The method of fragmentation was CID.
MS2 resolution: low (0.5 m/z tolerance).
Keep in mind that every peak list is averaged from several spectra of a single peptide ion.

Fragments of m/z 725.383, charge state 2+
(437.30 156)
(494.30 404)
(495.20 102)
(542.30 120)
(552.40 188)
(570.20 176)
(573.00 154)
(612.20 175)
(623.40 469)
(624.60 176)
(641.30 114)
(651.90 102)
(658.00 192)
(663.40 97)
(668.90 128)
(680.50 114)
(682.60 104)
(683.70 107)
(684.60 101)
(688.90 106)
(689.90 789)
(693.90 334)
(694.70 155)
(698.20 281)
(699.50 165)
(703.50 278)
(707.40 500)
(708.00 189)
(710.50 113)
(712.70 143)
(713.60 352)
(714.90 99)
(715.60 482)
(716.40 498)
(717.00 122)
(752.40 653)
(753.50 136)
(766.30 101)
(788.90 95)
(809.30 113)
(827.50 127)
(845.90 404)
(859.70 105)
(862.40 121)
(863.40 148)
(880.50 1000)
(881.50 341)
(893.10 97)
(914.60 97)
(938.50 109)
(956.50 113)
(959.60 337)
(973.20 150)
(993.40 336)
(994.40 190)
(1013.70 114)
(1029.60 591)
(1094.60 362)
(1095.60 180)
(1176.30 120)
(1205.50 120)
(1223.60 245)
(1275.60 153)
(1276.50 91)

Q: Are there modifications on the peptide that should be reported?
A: No, nothing to report.

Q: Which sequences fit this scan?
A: LLETLQEEGYVR
Confidence: 99%

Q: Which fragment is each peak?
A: [(880.50, "y7+"), (752.40, "y6+"), (716.40, "parent-H2O++"), (623.40, "y5+"), (494.30, "y4+"), (1094.60, "y9+"), (881.50, "y7+ isotope"), (993.40, "y8+"), (1223.60, "y10+"), (994.40, "y8+ isotope"), (552.40, "b5-H2O+"), (1095.60, "y9+ isotope"), (624.60, "y5+ isotope"), (437.30, "y3+"), (1275.60, "b11+"), (863.40, "y7-NH3+"), (753.50, "y6+ isotope"), (668.90, "y11++"), (827.50, "b7+"), (862.40, "y7-H2O+"), (542.30, "a5+"), (680.50, "b6-H2O+"), (956.50, "b8+"), (938.50, "b8-H2O+"), (495.20, "y4+ isotope"), (1276.50, "b11+ isotope")]

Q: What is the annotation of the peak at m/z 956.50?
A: The identity of the m/z 956.50 peak is b8+: the first 8 residues (LLETLQEE), charge 1+.

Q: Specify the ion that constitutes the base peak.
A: The identity of the m/z 880.50 peak is y7+: the last 7 residues (QEEGYVR), charge 1+.

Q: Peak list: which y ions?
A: y3, y4, y5, y6, y7, y8, y9, y10 and y11.